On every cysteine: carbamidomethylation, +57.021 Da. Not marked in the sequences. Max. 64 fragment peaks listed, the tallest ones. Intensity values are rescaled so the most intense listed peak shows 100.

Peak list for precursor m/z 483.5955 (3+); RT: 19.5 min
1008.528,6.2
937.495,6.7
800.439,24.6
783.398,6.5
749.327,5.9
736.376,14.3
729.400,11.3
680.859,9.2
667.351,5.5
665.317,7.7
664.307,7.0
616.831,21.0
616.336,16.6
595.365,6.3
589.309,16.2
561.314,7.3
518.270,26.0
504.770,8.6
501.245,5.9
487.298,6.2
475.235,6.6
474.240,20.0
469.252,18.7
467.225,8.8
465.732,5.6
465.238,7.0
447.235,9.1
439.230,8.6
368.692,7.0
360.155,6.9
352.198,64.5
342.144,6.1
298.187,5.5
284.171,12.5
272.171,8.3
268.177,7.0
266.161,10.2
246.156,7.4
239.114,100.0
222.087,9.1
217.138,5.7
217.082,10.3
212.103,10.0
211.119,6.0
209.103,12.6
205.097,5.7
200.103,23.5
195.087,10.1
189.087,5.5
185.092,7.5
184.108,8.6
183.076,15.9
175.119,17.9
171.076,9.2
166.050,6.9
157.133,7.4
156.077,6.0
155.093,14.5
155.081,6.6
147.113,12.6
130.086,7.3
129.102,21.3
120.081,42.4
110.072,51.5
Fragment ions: y_1 at 175.119 | y_2 at 246.156 | y_4 at 487.298 | y_6 at 729.400 | y_7 at 800.439 | y_8 at 937.495 | y_8++ at 469.252 | y_9 at 1008.528 | y_9++ at 504.770 | y_10++ at 561.314 | b_2 at 200.103 | y_11-NH3++ at 616.831 | y_12-NH3++ at 680.859 | b_2-NH3 at 183.076 | imm(H) at 110.072
Peptide matches:
1. AQQLAHANQQIAR (confident)
Modified residues: none
Molecular formula: C60H101N23O19
Error: +0.2 ppm
Bonds covered: 9 of 12
Source protein: Endoplasmic reticulum ca-transporting P-type atpase (A0A0F7SXL9)
Organism: Phaffia rhodozyma
Precursor neutral mass: 1447.765 Da

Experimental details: Organism: Phaffia rhodozyma. Protease for the digest: trypsin. The measurements used Q Exactive HF-X as the mass spectrometer and HCD for fragmentation.